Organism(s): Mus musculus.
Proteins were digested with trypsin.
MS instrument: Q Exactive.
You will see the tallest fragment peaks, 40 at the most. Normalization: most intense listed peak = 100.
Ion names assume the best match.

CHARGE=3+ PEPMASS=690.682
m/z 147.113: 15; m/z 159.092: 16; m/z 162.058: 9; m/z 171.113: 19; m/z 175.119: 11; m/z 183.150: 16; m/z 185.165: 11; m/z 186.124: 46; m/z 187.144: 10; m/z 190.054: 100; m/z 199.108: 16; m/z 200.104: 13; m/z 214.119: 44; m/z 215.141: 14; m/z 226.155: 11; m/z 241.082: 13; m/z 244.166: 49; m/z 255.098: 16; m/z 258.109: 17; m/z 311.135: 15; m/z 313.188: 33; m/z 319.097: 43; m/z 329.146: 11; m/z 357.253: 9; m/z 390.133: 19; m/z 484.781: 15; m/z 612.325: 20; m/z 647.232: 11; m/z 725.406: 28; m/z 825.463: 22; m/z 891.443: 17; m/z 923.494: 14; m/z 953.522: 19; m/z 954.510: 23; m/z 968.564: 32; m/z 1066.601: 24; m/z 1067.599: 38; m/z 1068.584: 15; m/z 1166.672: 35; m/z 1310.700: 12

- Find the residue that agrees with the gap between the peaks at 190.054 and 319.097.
  The distance between the peaks is 129.043, which fits the residue mass of glutamate (E), 129.043.

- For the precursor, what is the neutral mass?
  Subtract 1.00728 from the m/z and multiply the result by 3: 2069.024 Da.

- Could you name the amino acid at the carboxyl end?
  K = lysine.

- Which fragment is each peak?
  147.113 y1; 244.166 y2; 357.253 y3; 968.564 y8; 484.781 y8^2; 1166.672 y10; 1310.700 y12; 190.054 b1; 319.097 b2; 390.133 b3; 647.232 b5; 226.155 y2-H2O; 255.098 b2-CH4SO; 162.058 a1; 311.135 internal EAQ-H2O; 329.146 internal EAQ

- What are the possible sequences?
  1) (+42.01)-M(+15.99)EAQELGSPTPTYHLLPK, 0.99

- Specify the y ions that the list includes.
  y1, y2, y3, y8, y10 and y12.

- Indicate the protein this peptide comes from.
  Y+L amino acid transporter 2 (Slc7a6, Q8BGK6), residues 1 to 18.